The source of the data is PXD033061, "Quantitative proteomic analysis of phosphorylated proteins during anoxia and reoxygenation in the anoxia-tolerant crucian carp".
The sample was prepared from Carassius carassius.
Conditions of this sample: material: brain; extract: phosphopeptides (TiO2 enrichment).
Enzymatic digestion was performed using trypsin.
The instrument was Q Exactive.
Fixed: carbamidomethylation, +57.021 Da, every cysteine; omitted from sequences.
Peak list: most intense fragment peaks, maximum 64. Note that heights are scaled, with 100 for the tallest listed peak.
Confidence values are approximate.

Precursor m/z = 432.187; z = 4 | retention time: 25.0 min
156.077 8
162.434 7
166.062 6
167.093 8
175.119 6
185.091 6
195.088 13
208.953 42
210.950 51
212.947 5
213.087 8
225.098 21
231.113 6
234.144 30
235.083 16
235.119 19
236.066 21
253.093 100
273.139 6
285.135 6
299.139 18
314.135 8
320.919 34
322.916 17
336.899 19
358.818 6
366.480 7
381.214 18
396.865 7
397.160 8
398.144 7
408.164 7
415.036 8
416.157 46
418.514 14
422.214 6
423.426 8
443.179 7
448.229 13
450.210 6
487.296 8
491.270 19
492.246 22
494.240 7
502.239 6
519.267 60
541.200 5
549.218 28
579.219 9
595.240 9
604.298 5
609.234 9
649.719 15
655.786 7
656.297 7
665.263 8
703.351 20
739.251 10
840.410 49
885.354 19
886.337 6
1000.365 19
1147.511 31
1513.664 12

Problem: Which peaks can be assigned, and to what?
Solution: 234.144: y2 | 381.214: y3 | 703.351: y6 | 235.119: y6³⁺ | 840.410: y7 | 494.240: y8²⁺ | 1147.511: y9 | 655.786: y10²⁺ | 253.093: b2 | 416.157: b3 | 579.219: b4 | 739.251: b5 | 609.234: b9²⁺ | 492.246: y4-NH3 | 235.083: b2-H2O | 398.144: b3-H2O | 225.098: a2 | 167.093: int(HG-CO) | 195.088: int(HG) | 285.135: int(FH)

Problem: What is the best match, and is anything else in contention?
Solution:
* DHYYCFHGHQFSK (confidence 99%)